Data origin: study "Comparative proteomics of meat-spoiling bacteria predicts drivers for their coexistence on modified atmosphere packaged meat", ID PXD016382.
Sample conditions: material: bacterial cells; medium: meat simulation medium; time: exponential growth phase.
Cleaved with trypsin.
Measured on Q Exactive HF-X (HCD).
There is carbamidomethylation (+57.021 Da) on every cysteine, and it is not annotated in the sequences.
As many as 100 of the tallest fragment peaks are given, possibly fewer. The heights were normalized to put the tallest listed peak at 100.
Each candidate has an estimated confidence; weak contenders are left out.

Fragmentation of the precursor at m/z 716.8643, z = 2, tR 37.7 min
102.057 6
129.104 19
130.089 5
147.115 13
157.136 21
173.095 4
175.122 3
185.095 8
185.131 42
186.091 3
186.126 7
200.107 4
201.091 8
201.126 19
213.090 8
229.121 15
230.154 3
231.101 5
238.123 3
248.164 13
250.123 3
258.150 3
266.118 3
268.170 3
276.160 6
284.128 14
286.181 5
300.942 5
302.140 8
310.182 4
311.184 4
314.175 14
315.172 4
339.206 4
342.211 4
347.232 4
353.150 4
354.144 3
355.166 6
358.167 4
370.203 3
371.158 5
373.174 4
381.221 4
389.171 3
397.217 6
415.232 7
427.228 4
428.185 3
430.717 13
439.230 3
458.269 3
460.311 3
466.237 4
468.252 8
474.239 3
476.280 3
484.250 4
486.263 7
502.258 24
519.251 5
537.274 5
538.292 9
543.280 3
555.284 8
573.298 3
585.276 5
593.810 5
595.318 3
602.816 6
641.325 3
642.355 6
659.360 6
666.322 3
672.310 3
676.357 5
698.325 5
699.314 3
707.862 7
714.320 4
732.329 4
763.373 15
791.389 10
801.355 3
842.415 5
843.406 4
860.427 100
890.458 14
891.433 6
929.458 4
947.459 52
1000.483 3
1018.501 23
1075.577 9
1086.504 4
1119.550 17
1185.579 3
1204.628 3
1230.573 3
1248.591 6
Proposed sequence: LAETASPPFNEEK
ID confidence: 99%
Molecular formula: C63H97N15O23
Monoisotopic mass: 1431.6882 Da
Error: +18.0 ppm
Bond coverage: 10 of 12
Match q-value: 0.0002
Measured neutral mass: 1431.714 Da
Stretches of unproven order: L1-A2, N10-E11
Peak assignments:
- E immonium, 102.057
- y1-18, 129.104
- y1-17, 130.089
- y1, 147.115
- a2, 157.136
- int. TA, 173.095
- int. SP, 185.095
- b2, 185.131
- int. AE, 201.091
- int. ET-18, 213.090
- int. ET, 231.101
- y2-18, 258.150
- y2, 276.160
- int. AET-18, 284.128
- a3, 286.181
- int. AET, 302.140
- b3, 314.175
- int. ETAS, 389.171
- b4-18, 397.217
- y7^2, 430.717
- a5, 458.269
- b5-18, 468.252
- y8^2, 474.239
- b5, 486.263
- y4, 519.251
- b6-18, 555.284
- b6, 573.298
- int. PPFNE, 585.276
- y5, 666.322
- precursor-18^2, 707.862
- int. PPFNEE, 714.320
- y6, 763.373
- y7-18, 842.415
- y7-17, 843.406
- y7, 860.427
- y8-18, 929.458
- y8, 947.459
- y9-18, 1000.483
- y9, 1018.501
- y10, 1119.550
- y11-18, 1230.573
- y11, 1248.591
Looks chimeric with: DLEGKVDAEEVTK, 2+, precursor 716.87. Ions: b2 229.121, y2 248.164, y3 347.232, b3 358.167, y4 476.280, b6 642.355, y6 676.357, y7 791.389, y8 890.458, y10 1075.577, b11 1185.579, y11 1204.628